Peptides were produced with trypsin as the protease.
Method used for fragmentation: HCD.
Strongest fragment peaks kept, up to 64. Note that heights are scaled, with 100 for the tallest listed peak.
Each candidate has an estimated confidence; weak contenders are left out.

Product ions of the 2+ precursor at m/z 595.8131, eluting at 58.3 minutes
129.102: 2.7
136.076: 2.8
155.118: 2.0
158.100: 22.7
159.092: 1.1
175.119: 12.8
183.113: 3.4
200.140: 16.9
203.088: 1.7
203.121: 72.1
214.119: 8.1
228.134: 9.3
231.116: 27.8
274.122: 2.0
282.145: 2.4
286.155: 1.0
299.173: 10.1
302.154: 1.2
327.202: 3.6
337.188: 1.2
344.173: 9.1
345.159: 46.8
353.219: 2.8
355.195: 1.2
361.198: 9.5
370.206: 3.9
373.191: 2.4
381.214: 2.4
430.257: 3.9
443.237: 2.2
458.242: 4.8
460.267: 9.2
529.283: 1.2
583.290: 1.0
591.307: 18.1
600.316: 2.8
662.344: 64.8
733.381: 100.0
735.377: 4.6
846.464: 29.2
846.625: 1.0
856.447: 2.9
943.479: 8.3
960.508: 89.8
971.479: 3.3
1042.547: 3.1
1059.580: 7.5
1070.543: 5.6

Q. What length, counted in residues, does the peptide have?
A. The peptide is 10 residues long.

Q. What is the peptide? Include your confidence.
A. MVNLAAMVWR, 99%

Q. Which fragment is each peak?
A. 733.381 = y6; 960.508 = y8; 203.121 = a2; 662.344 = y5; 345.159 = b3; 846.464 = y7; 231.116 = b2; 591.307 = y4; 200.140 = int NL-CO; 175.119 = y1; 299.173 = int NLA; 361.198 = y2; 228.134 = int NL; 460.267 = y3; 344.173 = y2-NH3; 943.479 = y8-NH3; 214.119 = int VN; 1059.580 = y9; 458.242 = b4; 370.206 = int NLAA; 327.202 = int VNL; 1042.547 = y9-NH3; 600.316 = b6; 373.191 = int AAMV; 443.237 = y3-NH3; 274.122 = int AAM; 529.283 = b5; 302.154 = int AMV; 159.092 = immonium W; 286.155 = int VW; 583.290 = b6-NH3

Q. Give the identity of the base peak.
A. Assignment for m/z 733.381: y6, i.e. the last 6 residues (AAMVWR), charge 1+.

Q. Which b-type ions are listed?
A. b2, b3, b4, b5 and b6.